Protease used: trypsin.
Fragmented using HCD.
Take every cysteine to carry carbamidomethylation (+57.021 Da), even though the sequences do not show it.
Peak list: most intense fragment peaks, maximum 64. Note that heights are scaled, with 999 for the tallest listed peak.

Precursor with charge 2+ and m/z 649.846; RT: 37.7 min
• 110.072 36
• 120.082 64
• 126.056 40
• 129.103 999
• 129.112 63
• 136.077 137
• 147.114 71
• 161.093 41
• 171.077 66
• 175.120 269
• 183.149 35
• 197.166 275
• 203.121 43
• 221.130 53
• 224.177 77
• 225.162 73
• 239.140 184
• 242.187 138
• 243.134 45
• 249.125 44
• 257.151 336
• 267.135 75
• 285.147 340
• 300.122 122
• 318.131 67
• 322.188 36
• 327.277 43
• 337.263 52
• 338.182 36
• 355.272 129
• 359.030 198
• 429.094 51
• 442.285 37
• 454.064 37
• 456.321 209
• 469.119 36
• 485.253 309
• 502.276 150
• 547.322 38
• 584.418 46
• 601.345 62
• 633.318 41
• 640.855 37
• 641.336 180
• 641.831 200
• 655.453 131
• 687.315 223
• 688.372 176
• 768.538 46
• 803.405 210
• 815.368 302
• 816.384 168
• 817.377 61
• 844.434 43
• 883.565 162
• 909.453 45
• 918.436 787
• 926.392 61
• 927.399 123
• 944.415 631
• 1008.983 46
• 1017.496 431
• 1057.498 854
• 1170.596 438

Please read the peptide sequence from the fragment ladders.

The precursor at m/z 649.846 with charge 2+ has a neutral mass of 1297.677 Da.

y series read C-terminus first; origin at water plus a proton (19.018):
y1 175.120: +156.102 = R
y2 322.188: +147.068 = F
y3 485.253: +163.065 = Y
y5 687.315: +202.062 = tentatively A + M, or D + S, order unknown
y6 815.368: +128.053 = Q
y7 944.415: +129.047 = E
y8 1057.498: +113.083 = L/I
y9 1170.596: +113.098 = L/I
Last y ion to MH+: 128.09 = K

Series: b; read from: N-terminus; start: a proton (1.007):
b2 242.187: +241.180 = tentatively K + L/I, order unknown
b3 355.272: +113.085 = L/I

From these steps alone: KLLEQ[202.062]YFR. L is written for L/I.

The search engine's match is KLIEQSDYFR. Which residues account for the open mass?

202.062: SD, 202.059 by calculation
Calculated mass 1297.667 Da; observed 1297.677 Da.

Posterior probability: 99%
Assigned peaks: 175.120 -> y1, 322.188 -> y2, 485.253 -> y3, 687.315 -> y5, 815.368 -> y6, 944.415 -> y7, 1057.498 -> y8, 1170.596 -> y9, 242.187 -> b2, 355.272 -> b3, 927.399 -> y7-NH3, 224.177 -> b2-H2O, 225.162 -> b2-NH3, 337.263 -> b3-H2O, 327.277 -> a3, 641.336 -> precursor-NH3(2+), 120.082 -> imm(F), 136.077 -> imm(Y)